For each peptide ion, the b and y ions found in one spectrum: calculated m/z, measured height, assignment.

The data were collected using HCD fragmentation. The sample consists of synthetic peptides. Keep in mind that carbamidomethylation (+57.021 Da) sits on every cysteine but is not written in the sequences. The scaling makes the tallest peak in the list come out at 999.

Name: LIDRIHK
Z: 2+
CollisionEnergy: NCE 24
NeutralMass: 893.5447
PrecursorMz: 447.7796
peakList:
  147.113: 456  # y1
  227.175: 135  # b2
  277.182: 41  # y4(2+)
  284.172: 112  # y2
  334.696: 35  # y5(2+)
  342.202: 69  # b3
  374.727: 268  # b6(2+)
  391.238: 159  # y6(2+)
  397.256: 20  # y3
  498.303: 90  # b4
  553.357: 127  # y4
  611.388: 185  # b5
  668.384: 590  # y5
  748.446: 999  # b6
  781.468: 145  # y6

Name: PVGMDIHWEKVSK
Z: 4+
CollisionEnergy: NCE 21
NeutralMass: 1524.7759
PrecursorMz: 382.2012
peakList:
  147.113: 47  # y1
  167.110: 15  # y3(2+)
  197.128: 138  # b2
  234.145: 96  # y2
  254.150: 25  # b3
  305.168: 103  # y7(3+)
  333.213: 78  # y3
  342.863: 999  # y8(3+)
  375.684: 19  # b7(2+)
  388.719: 96  # y6(2+)
  424.885: 47  # y10(3+)
  431.553: 22  # b11(3+)
  443.892: 332  # y11(3+)
  457.248: 274  # y7(2+)
  461.308: 22  # y4
  468.723: 16  # b8(2+)
  476.915: 138  # y12(3+)
  500.217: 354  # b5
  513.790: 91  # y8(2+)
  533.245: 24  # b9(2+)
  571.304: 393  # y9(2+)
  590.351: 14  # y5
  636.824: 104  # y10(2+)
  665.335: 346  # y11(2+)
  776.430: 49  # y6

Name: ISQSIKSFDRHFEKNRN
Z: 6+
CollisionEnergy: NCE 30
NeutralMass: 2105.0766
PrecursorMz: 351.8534
peakList:
  133.061: 137  # y1
  266.154: 134  # y4(2+)
  289.162: 303  # y2
  330.675: 129  # y5(2+)
  403.205: 751  # y3
  404.209: 190  # y6(2+)
  454.894: 102  # y10(3+)
  472.738: 376  # y7(2+)
  483.904: 857  # y11(3+)
  526.603: 416  # y12(3+)
  531.300: 559  # y4
  550.789: 249  # y8(2+)
  608.302: 219  # y9(2+)
  660.342: 291  # y5
  681.837: 242  # y10(2+)
  725.353: 999  # y11(2+)
  789.400: 136  # y12(2+)
  807.411: 131  # y6

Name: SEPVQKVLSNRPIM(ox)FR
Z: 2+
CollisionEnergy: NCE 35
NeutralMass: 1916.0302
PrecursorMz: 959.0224
peakList:
  175.119: 999  # y1
  217.082: 397  # b2
  314.135: 476  # b3
  322.187: 348  # y2
  413.203: 246  # b4
  541.262: 209  # b5
  669.357: 131  # b6
  679.360: 309  # y5
  688.895: 110  # y11(2+)
  768.425: 305  # b7
  850.985: 901  # y14(2+)
  881.509: 253  # b8
  1238.685: 339  # b11

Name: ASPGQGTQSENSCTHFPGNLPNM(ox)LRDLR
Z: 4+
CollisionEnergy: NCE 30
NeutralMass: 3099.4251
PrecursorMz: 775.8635
peakList:
  159.076: 76  # b2
  175.119: 205  # y1
  288.203: 999  # y2
  313.151: 80  # b4
  441.209: 83  # b5
  515.777: 58  # y8(2+)
  565.963: 48  # y14(3+)
  706.377: 832  # y12(2+)
  779.912: 255  # y13(2+)
  792.039: 197  # y20(3+)
  834.725: 92  # y21(3+)
  848.441: 76  # y14(2+)
  868.408: 159  # y22(3+)
  887.415: 301  # y23(3+)
  981.459: 191  # y26(3+)
  1187.555: 111  # y20(2+)